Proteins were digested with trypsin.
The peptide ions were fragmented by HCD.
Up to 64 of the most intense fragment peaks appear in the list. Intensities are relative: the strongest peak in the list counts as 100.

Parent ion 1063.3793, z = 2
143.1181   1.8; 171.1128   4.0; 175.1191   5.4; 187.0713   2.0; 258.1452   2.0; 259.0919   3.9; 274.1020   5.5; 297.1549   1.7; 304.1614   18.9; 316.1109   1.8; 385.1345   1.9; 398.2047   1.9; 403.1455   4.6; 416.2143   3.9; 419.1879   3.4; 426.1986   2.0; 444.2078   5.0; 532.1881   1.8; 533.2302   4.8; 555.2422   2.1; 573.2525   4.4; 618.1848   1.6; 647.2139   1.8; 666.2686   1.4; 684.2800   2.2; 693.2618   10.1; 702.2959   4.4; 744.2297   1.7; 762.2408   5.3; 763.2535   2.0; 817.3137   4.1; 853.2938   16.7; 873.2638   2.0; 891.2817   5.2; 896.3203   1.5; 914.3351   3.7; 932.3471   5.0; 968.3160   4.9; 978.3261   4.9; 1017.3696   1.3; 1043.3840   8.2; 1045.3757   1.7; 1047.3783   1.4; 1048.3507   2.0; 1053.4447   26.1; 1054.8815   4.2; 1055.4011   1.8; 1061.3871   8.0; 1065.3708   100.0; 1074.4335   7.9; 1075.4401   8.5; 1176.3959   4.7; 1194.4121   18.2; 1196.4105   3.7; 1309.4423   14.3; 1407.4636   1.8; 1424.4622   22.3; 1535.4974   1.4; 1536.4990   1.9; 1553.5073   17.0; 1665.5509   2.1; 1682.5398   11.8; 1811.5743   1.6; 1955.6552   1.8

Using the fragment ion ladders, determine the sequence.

The precursor has m/z 1063.3793 and charge 2+, which gives a neutral mass of 2124.744 Da.

Beginning at water plus a proton (19.018), read the y ions from the C-terminus:
y1 175.1191: +156.1013 = R
y2 304.1614: +129.0423 = E
y3 419.1879: +115.0265 = D
y4 533.2302: +114.0423 = N
y5 693.2618: +160.0316 = C(+57.02)
y6 853.2938: +160.0320 = C(+57.02)
y7 968.3160: +115.0222 = D
y8 1065.3708: +97.0548 = P
y9 1194.4121: +129.0413 = E
y10 1309.4423: +115.0302 = D
y11 1424.4622: +115.0199 = D
y12 1553.5073: +129.0451 = E
y13 1682.5398: +129.0325 = E
y14 1811.5743: +129.0345 = E
The whole peptide (MH+) lies 314.18 above the last y ion, matching tentatively K + W, order unknown

The b series goes from the N-terminus, and its starting value is a proton (1.007):
b2 171.1128: +170.1055 = tentatively A + V, or G + L/I, order unknown
b3 258.1452: +87.0324 = S
b? 444.2078: +186.0626 = tentatively W, or A + D, or E + G, order unknown
b? 573.2525: +129.0447 = E
b? 702.2959: +129.0434 = E
b? 817.3137: +115.0178 = D
b? 932.3471: +115.0334 = D
b? 1061.3871: +129.0400 = E

Joining the ladders at b 258.1452 and y 1811.5743: 57.04 = G

What the steps support is [gap 170.1055]SGEEEDDEPDC(cam)C(cam)NDER; they leave the rest open.

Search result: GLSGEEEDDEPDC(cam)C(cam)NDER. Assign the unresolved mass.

GL weighs 170.106, for the gap of 170.1055.
Total: 2124.748 Da calculated, 2124.744 Da from the precursor.

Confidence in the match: 99%
Explained peaks:
175.1191: y1
304.1614: y2
419.1879: y3
533.2302: y4
693.2618: y5
853.2938: y6
968.3160: y7
1065.3708: y8
1194.4121: y9
1309.4423: y10
1424.4622: y11
1553.5073: y12
1682.5398: y13
1811.5743: y14
1955.6552: y16
978.3261: y16^2
171.1128: b2
258.1452: b3
444.2078: b5
573.2525: b6
702.2959: b7
817.3137: b8
932.3471: b9
1061.3871: b10
1048.3507: y8-17
1176.3959: y9-18
1535.4974: y12-18
1536.4990: y12-17
297.1549: b4-18
426.1986: b5-18
555.2422: b6-18
684.2800: b7-18
914.3351: b9-18
1043.3840: b10-18
143.1181: a2
416.2143: a5
187.0713: GE internal
259.0919: EE internal
274.1020: SGE internal
316.1109: GEE internal
403.1455: SGEE internal